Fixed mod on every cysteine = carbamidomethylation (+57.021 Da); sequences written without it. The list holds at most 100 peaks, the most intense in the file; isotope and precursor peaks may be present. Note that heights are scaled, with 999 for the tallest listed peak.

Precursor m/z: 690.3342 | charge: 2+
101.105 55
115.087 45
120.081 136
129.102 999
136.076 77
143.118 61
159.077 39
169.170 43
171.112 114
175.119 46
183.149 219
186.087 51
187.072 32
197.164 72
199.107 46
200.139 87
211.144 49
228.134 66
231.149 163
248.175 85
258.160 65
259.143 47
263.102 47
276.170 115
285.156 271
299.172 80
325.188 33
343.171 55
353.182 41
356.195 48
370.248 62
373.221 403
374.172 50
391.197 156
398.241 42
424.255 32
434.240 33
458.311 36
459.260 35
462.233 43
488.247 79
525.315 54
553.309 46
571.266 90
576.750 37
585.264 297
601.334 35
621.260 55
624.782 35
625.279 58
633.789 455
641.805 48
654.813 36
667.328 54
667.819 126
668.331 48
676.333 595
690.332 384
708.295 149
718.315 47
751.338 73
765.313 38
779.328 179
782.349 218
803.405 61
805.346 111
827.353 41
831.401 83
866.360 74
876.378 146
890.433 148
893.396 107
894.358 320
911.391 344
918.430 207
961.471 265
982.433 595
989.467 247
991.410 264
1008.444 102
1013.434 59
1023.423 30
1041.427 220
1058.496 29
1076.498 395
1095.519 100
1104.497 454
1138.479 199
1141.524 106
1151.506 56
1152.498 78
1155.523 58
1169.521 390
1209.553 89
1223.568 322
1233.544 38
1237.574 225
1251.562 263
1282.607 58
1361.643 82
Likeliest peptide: VANLAEYMDPTR
Conf.: 99%
Modifications: none | Elemental formula: C59H94N16O20S | Theoretical neutral mass: 1378.6551 Da | Precursor neutral mass: 1378.654 Da | Residues whose order the peaks leave open: V1-A2, Y7-M8
Fragment assignments: 136.076 is imm. Y, 143.118 is a2+, 171.112 is b2+, 175.119 is y1+, 258.160 is y2-H2O+, 259.143 is y2-NH3+, 276.170 is y2+, 285.156 is b3+, 299.172 is internal ANL, 356.195 is y3-NH3+, 373.221 is y3+, 398.241 is b4+, 488.247 is y4+, 690.332 is parent++, 765.313 is y6-NH3+, 782.349 is y6+, 893.396 is y7-H2O+, 894.358 is y7-NH3+, 911.391 is y7+, 982.433 is y8+, 1095.519 is y9+, 1104.497 is b10+, 1209.553 is y10+

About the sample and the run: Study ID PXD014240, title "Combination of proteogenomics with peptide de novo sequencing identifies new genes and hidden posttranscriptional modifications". Species of origin: Sordaria macrospora. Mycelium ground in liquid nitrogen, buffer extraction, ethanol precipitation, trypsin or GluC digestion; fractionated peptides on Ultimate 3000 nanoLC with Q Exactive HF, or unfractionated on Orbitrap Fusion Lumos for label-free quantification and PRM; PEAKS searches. Sample details: strain: R19027 (wild type); genotype: wild type; genome: PRJNA391581; material: mycelium; time: 7 days; medium: BMM liquid medium; method: trypsin digestion, pH 8. Cleaved with trypsin.